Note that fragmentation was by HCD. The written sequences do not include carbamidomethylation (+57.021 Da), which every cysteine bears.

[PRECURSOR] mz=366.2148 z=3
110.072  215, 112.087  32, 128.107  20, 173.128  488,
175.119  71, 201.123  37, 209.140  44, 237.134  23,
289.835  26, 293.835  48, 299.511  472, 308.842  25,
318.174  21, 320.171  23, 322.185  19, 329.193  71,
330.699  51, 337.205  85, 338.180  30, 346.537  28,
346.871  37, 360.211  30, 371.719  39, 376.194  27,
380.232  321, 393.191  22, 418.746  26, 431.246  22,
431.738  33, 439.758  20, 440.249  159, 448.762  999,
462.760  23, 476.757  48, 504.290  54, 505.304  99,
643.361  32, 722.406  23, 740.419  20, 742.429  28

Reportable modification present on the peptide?
No, none to report.

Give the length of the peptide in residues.
9 residues.

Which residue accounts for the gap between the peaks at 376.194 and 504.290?
Gap: 128.096 | Match: lysine (K) | Residue mass: 128.095

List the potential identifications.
{"SLHVRKSNR": "secure"}

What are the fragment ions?
175.119,y1 +R
376.194,y3 +SN
504.290,y4 +K
330.699,y5++ +R
380.232,y6++ +V
448.762,y7++ +H
299.511,y7+++
505.304,y8++ +L
337.205,y8+++
201.123,b2 +SL
338.180,b3 +H
643.361,y5-NH3
322.185,y5-NH3++
742.429,y6-NH3
371.719,y6-NH3++
439.758,y7-H2O++
440.249,y7-NH3++
320.171,b3-H2O
173.128,a2
360.211,precursor-H2O+++
209.140,internal-HV-CO
237.134,internal-HV
110.072,immonium H
112.087,immonium R-NH3